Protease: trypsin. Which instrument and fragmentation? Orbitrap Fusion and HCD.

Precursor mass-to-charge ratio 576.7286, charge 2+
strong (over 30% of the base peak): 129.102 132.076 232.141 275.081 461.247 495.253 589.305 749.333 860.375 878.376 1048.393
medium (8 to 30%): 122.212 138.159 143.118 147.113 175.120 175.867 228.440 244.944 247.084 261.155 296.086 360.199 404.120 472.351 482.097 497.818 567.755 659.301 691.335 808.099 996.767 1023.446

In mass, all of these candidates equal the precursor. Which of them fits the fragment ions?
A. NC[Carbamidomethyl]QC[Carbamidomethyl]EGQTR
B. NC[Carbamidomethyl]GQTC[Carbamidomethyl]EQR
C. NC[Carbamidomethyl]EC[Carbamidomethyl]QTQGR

C, that is, NC[Carbamidomethyl]EC[Carbamidomethyl]QTQGR. b and y ions that find a matching peak: 4 for A, 3 for B and 9 for C.

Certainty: very strong, 99%
Peak identities:
175.120  y1
232.141  y2
247.084  a2
275.081  b2
360.199  y3
404.120  b3
461.247  y4
589.305  y5
749.333  y6
860.375  y7-H2O
878.376  y7